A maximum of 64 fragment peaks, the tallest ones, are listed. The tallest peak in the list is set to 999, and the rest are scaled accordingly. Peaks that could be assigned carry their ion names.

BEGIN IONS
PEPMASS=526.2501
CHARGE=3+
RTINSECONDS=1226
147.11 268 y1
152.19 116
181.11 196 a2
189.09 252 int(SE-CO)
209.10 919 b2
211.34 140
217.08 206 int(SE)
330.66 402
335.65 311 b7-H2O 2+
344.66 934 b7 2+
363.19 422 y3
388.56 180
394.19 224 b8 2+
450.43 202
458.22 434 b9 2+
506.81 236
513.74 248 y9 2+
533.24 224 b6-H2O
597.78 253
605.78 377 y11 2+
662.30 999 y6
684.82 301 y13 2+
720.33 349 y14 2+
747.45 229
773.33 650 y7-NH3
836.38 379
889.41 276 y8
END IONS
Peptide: HASAPSHVQPSDSEK
Match confidence: 0.99
Monoisotopic mass: 1575.7277 Da
Bond coverage: 9 of 14
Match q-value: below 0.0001
Neutral mass: 1575.728 Da
Order taken from the database: S3-A4, P5-S6, P10-D12, S13-E14

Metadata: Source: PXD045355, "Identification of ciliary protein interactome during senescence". The sample analysed here came from Homo sapiens. Recorded for this sample: strain: RPTEC/TERT1; material: renal proximal tubular epithelial cells; genotype: APEX2 only; extract: streptavidin enrichment of biotinylated proteins. Proteolysis was carried out with trypsin. Mass spectrometer: Q Exactive.